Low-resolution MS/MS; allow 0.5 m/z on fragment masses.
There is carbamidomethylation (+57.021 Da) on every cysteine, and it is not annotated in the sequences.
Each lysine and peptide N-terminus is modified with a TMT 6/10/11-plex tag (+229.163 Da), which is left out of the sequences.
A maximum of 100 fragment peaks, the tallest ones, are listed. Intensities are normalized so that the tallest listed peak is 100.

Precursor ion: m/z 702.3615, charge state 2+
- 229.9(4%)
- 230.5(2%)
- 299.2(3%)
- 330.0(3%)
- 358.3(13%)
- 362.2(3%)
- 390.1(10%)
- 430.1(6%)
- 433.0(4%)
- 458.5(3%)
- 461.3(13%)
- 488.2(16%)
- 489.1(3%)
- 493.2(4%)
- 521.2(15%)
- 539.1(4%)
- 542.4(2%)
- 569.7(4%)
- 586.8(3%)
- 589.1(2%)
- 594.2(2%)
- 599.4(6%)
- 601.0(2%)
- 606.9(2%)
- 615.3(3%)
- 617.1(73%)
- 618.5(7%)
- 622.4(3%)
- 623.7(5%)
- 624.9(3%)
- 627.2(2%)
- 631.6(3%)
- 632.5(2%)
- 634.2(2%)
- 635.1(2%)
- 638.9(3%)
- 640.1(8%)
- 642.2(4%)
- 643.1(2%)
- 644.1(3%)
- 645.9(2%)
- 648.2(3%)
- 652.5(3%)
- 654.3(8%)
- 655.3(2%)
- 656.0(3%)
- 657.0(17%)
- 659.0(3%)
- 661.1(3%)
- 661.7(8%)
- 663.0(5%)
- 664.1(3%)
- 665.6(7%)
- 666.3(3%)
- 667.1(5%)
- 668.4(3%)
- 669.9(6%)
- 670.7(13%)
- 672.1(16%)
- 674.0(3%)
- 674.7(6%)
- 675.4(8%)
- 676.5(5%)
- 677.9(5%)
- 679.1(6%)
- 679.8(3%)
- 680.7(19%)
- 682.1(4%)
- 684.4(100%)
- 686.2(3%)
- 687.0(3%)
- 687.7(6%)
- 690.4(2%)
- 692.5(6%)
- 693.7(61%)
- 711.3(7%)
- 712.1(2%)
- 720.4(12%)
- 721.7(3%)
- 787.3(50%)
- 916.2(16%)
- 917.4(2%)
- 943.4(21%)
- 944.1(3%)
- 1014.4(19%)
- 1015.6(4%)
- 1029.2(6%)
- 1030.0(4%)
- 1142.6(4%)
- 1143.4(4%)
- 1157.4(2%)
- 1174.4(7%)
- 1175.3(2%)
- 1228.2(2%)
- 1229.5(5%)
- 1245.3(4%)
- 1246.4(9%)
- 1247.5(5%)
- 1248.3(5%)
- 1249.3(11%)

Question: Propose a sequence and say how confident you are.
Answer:
- CAPNDELISR	near certain, 99%

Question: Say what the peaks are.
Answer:
617.1 y5
787.3 b5
943.4 y8
1014.4 y9
916.2 b6
488.2 y4
672.1 b4
461.3 b2
390.1 b1
654.3 b4-H2O
1229.5 b9
1142.6 b8
644.1 a4
489.1 y4 M+1